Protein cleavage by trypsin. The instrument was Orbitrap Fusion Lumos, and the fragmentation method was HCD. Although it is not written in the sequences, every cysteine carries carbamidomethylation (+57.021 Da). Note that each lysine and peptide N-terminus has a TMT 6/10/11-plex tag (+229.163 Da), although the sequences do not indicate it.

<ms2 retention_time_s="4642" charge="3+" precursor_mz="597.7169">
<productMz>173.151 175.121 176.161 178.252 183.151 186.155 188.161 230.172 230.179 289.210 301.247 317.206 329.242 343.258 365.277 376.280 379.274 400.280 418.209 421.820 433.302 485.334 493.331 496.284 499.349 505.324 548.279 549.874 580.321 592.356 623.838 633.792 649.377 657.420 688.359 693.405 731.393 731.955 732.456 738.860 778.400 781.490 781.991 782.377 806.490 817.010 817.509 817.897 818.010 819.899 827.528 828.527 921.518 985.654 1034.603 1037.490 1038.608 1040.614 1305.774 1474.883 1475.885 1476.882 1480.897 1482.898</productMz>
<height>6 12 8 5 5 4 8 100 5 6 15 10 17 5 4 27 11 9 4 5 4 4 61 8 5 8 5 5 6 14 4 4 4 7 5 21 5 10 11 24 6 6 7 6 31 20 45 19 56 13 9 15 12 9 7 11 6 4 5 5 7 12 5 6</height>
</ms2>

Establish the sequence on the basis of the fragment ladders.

The precursor at m/z 597.7169, charge 3+, has a neutral mass of 1790.129 Da.

Start at 19.018 (water plus a proton) and follow the y series from the C-terminus:
y1 376.280: +357.262 = K(+229.16)
y2 505.324: +129.044 = E
y3 592.356: +87.032 = S
y4 693.405: +101.049 = T
y5 806.490: +113.085 = L/I
y6 921.518: +115.028 = D
y7 1034.603: +113.085 = L/I
Step from the final y ion to the whole peptide (MH+): 756.53 = an unresolved gap

Reading the b ions from the N-terminus, with a proton (1.007) as the start:
b1 329.242: +328.235 = V with the terminal +229.16
b2 400.280: +71.038 = A
b ion 985.654: +585.374 = an unresolved gap

Given the precursor mass, the b ion at 400.280 and the y ion at 1034.603 break bonds that are 357.26 apart: K(+229.16)

VAKIDITSEK is the matched peptide, and its calculated mass is 1790.112 Da. Note that the steps do not separate L from I.

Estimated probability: 99%
Fragment assignments: 230.172 is tag ion, 301.247 is a1, 329.242 is b1, 376.280 is y1, 379.274 is b3++, 400.280 is b2, 493.331 is b5++, 505.324 is y2, 549.874 is b6++, 592.356 is y3, 657.420 is internal AKID, 693.405 is y4, 731.955 is y9++, 732.456 is y9++ iso1, 806.490 is y5, 921.518 is y6, 985.654 is b5, 1034.603 is y7